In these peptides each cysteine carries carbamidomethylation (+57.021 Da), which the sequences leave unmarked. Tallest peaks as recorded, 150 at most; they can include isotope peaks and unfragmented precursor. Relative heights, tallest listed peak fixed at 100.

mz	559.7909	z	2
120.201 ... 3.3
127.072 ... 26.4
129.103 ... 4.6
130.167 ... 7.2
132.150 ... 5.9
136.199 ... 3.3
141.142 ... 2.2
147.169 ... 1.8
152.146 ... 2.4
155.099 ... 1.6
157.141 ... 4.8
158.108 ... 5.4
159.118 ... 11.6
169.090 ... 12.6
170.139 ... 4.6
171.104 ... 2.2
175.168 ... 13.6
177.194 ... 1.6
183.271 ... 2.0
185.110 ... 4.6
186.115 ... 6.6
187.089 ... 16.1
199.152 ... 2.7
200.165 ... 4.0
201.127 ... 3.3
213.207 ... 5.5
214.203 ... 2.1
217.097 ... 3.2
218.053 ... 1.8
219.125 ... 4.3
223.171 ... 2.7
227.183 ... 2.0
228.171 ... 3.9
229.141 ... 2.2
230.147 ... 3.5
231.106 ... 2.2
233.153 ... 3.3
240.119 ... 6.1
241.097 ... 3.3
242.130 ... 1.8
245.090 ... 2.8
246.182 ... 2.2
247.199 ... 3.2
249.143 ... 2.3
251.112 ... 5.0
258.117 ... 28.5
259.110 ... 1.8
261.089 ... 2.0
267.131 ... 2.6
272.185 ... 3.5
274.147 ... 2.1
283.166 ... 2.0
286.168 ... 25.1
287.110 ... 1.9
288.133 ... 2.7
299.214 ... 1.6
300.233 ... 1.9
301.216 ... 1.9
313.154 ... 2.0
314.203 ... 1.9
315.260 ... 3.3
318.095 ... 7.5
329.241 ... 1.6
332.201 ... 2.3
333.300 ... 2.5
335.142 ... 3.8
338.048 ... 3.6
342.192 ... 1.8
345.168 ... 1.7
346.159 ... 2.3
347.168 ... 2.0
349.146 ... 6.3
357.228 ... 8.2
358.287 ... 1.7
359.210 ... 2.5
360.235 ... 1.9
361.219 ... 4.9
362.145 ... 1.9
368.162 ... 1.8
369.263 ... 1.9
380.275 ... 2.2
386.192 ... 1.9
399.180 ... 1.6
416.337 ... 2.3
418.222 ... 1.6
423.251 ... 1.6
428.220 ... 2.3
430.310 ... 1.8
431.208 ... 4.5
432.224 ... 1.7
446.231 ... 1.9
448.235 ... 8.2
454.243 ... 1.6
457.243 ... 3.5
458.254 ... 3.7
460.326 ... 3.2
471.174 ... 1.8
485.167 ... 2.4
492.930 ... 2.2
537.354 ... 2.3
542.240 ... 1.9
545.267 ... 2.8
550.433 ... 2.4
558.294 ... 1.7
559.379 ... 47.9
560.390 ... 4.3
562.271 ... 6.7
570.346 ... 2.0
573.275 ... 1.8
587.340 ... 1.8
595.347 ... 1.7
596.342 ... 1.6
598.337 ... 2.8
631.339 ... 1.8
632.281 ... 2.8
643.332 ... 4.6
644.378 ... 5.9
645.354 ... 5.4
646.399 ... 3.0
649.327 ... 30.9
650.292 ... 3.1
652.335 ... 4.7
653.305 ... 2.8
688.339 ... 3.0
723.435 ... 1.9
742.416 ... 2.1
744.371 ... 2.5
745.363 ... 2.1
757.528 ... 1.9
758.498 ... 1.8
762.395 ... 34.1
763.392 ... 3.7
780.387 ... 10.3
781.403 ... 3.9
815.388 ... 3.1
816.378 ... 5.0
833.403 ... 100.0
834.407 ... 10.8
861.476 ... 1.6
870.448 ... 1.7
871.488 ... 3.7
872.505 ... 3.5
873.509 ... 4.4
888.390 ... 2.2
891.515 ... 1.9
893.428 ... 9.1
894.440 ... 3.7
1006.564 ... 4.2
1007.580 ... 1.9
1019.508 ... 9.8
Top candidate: VWALSNLCR
Posterior probability: 99%
Could also be: none in contention
Molecular formula: C49H79N15O13S; Theoretical neutral mass: 1117.5702 Da; Error: -2.7 ppm; Intensity explained: 29%; Cleavages seen: 7 of 8; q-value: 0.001; Observed mass: 1117.567 Da; Residues whose order the peaks leave open: C8-R9
Peak annotations: 335.14 y(2), 431.21 y(3)-NH3, 448.24 y(3), 545.27 y(4)-NH3, 562.27 y(4), 632.28 y(5)-NH3, 649.33 y(5), 744.37 y(6)-H2O, 745.36 y(6)-NH3, 762.40 y(6), 763.39 y(6) isotope, 815.39 y(7)-H2O, 816.38 y(7)-NH3, 833.40 y(7), 834.41 y(7) isotope, 1019.51 y(8)

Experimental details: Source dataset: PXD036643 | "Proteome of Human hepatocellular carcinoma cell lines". The biological material was derived from Homo sapiens. Recorded for this sample: run type: fraction series; strain: HCCLM3; material: cultured cells; health: hepatocellular carcinoma; medium: DMEM with 10% fetal bovine serum; extract: whole-cell lysate tryptic peptides, high-pH reversed-phase fractionated; fraction: 1. The protease here was trypsin. Spectra were acquired by HCD fragmentation; the instrument was Q Exactive HF.